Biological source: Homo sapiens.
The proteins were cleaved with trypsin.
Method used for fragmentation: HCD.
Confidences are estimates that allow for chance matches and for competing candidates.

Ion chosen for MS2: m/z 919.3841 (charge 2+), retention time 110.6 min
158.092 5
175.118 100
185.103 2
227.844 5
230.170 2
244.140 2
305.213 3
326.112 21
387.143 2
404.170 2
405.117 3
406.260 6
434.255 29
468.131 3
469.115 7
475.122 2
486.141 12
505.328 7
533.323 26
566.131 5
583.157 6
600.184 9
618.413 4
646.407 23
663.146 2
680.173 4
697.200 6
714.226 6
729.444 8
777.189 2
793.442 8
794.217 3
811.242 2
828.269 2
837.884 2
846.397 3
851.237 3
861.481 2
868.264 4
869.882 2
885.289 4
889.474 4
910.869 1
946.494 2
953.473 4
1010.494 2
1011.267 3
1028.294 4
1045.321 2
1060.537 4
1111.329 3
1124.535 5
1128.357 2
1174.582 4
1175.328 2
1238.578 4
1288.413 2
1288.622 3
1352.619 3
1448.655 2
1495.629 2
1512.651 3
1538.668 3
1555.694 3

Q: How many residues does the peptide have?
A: A total of 12 residues.

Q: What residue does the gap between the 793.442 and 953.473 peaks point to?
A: The gap amounts to 160.031; the matching residue is cysteine (C) with carbamidomethylation at residue mass 160.031.

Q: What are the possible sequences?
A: [TMTpro]-EVLM[Oxidation]C[Carbamidomethyl]GNNNC[Carbamidomethyl]C[Trioxidation]R (confidence 0.90)

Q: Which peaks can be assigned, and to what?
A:
* 175.118 = y1+
* 326.112 = y2+
* 486.141 = y3+
* 600.184 = y4+
* 714.226 = y5+
* 828.269 = y6+
* 885.289 = y7+
* 1045.321 = y8+
* 434.255 = b1+
* 533.323 = b2+
* 646.407 = b3+
* 793.442 = b4+
* 953.473 = b5+
* 1010.494 = b6+
* 1124.535 = b7+
* 1238.578 = b8+
* 1352.619 = b9+
* 1512.651 = b10+
* 158.092 = y1-NH3+
* 468.131 = y3-H2O+
* 469.115 = y3-NH3+
* 583.157 = y4-NH3+
* 697.200 = y5-NH3+
* 811.242 = y6-NH3+
* 868.264 = y7-NH3+
* 1028.294 = y8-NH3+
* 1128.357 = y9-CH4SO+
* 1175.328 = y9-NH3+
* 1288.413 = y10-NH3+
* 729.444 = b4-CH4SO+
* 889.474 = b5-CH4SO+
* 946.494 = b6-CH4SO+
* 1060.537 = b7-CH4SO+
* 1174.582 = b8-CH4SO+
* 1288.622 = b9-CH4SO+
* 1448.655 = b10-CH4SO+
* 1495.629 = b10-NH3+
* 406.260 = a1+
* 505.328 = a2+
* 618.413 = a3+
* 910.869 = parent-NH3++
* 305.213 = whole tag